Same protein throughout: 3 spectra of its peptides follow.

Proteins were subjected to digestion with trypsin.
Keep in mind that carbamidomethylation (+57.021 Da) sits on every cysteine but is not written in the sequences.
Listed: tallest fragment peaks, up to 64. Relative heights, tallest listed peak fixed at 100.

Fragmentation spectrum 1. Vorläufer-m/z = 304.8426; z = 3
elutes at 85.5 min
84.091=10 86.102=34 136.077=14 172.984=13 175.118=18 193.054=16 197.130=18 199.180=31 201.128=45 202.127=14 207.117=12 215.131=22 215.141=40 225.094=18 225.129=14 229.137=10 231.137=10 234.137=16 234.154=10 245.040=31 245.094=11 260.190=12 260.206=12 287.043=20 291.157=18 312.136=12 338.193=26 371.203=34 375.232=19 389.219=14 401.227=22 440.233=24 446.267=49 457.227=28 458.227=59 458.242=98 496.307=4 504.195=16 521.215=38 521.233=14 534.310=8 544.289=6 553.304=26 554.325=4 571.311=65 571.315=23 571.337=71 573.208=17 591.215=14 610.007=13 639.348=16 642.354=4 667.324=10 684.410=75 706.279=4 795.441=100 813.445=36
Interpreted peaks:
| m/z | ion |
|---|---|
| 371.20 | y3 |
| 458.24 | y4 |
| 571.32 | y5 |
| 684.41 | y6 |
| 813.45 | y7 |
| 440.23 | y4-H2O |
| 553.30 | y5-H2O |
| 795.44 | y7-H2O |
Best match: VEIISHSK
Chance of being right: 0.95

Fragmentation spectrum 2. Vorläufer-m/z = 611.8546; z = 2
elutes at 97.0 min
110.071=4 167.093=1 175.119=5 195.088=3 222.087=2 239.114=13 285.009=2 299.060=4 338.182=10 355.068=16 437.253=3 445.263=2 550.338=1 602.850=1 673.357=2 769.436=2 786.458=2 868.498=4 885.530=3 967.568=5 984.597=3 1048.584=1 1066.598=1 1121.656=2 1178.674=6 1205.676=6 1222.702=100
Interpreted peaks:
| m/z | ion |
|---|---|
| 175.12 | y1 |
| 445.26 | y3 |
| 786.46 | y6 |
| 885.53 | y7 |
| 984.60 | y8 |
| 1121.66 | y9 |
| 239.11 | b2 |
| 338.18 | b3 |
| 437.25 | b4 |
| 550.34 | b5 |
| 1048.58 | b9 |
| 769.44 | y6-NH3 |
| 868.50 | y7-NH3 |
| 967.57 | y8-NH3 |
| 602.85 | precursor-H2O++ |
| 1222.70 | precursor |
| 110.07 | Imm-H |
Best match: THVVLVENRR
Chance of being right: 0.99

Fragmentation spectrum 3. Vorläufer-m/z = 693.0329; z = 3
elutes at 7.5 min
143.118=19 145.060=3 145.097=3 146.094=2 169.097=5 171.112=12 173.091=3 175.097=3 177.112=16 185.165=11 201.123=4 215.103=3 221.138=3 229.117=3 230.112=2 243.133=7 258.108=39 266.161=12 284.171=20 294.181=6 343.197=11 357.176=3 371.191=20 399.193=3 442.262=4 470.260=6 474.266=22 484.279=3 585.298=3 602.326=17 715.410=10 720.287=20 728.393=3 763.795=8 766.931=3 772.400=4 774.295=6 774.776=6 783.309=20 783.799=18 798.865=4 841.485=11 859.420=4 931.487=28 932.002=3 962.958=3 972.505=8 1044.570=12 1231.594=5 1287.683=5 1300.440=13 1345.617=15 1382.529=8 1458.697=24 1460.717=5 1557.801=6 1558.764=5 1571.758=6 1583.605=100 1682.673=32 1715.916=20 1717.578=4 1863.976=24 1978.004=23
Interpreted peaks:
| m/z | ion |
|---|---|
| 474.27 | y4 |
| 602.33 | y5 |
| 715.41 | y6 |
| 931.49 | y8 |
| 1044.57 | y9 |
| 1287.68 | y11 |
| 1715.92 | y15 |
| 932.00 | y16++ |
| 1978.00 | y17 |
| 215.10 | b2 |
| 585.30 | y5-NH3 |
| 371.19 | int EIQ |
Best match: VDFSDLLDKLSEIQGIER
Chance of being right: 0.99

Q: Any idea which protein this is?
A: tRNA-2-methylthio-N(6)-dimethylallyladenosine synthase (miaB, P56131, Helicobacter pylori).

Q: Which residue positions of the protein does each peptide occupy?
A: VDFSDLLDKLSEIQGIER (208-225), THVVLVENRR (376-385), VEIISHSK (420-427).

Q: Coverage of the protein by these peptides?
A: Coverage = 36/437 residues = 8%.